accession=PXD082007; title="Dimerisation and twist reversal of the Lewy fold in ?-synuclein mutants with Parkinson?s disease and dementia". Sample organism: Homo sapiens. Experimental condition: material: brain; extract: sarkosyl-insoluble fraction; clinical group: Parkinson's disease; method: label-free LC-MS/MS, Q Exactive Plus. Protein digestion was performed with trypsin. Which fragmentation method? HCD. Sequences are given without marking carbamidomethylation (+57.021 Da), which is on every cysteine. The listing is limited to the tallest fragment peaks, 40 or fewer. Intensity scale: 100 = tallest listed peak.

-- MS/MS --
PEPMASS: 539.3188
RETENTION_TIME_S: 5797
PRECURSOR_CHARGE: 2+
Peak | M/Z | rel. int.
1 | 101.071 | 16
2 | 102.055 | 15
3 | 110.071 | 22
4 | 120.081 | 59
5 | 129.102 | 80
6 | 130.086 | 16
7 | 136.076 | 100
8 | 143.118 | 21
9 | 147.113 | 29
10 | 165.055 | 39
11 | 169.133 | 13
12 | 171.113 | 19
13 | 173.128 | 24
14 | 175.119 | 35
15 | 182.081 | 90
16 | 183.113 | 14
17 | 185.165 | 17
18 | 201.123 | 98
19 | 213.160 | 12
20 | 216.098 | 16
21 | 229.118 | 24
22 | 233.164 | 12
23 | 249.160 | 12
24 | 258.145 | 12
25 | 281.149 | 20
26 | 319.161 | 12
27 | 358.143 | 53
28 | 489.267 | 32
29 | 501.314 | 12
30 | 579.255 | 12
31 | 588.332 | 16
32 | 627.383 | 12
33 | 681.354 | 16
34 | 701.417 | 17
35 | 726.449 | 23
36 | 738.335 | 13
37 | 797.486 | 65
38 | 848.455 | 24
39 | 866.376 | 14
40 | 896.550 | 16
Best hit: KLGVQTVAVY
Posterior probability: 85%
Other possibilities: none
Modifications: none
Chemical formula: C50H84N12O14
Explained intensity: 30%
Cleavages seen: 4 of 9
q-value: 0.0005
Protein match: Methylcrotonoyl-CoA carboxylase subunit alpha, mitochondrial (MCCC1, Q96RQ3)
Position in protein: 70-79
Taxon: Homo sapiens
Neutral mass: 1076.623 Da
Peptide ends: one end was not made by the enzyme
Interpreted peaks: 101.071 (imm(Q)), 136.076 (imm(Y)), 182.081 (y1+), 281.149 (y2+), 627.383 (b6+), 726.449 (b7+), 797.486 (b8+), 896.550 (b9+)